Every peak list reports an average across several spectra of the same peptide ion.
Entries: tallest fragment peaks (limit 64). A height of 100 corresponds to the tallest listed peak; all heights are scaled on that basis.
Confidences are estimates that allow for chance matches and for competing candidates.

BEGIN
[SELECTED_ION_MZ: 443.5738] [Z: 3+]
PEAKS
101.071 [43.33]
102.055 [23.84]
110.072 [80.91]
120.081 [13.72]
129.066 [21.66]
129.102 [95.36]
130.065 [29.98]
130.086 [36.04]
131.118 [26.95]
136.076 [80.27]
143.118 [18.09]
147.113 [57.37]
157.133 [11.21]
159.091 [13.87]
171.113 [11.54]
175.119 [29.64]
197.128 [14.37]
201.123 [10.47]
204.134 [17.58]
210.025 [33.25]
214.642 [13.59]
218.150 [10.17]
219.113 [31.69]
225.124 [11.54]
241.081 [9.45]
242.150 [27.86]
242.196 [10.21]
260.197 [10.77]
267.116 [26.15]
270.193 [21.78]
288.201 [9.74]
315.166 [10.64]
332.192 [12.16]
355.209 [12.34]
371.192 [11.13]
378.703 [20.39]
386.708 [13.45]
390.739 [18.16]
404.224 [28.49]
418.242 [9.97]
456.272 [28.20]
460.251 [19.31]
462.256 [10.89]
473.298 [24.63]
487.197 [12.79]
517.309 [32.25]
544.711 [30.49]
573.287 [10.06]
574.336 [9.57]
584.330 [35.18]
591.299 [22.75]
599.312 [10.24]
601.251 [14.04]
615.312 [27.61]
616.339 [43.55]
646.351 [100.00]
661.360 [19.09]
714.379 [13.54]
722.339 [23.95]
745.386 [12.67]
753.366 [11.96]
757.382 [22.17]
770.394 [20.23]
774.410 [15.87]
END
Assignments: y1 (147.11), y2 (204.13), y3 (332.19), y4 (460.25), y6 (616.34), y7 (745.39), b2 (270.19), b3 (456.27), b4 (584.33), b6 (770.39), y1-18 (129.10), y1-17 (130.09), y3-17 (315.17), y6-17 (599.31), b6-17 (753.37), a2 (242.20), imm Q (101.07), imm E (102.06), imm W (159.09)
ID: RIWQEGVQQGK, secure
Source protein: Trimethylamine-N-oxide reductase 1 (torA, P33225)
Position in protein: 592-602
Organism: Escherichia coli
Order not fixed by the main ion series: R1-I2

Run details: The sample originates from Escherichia coli. Ion dissociation was performed by HCD.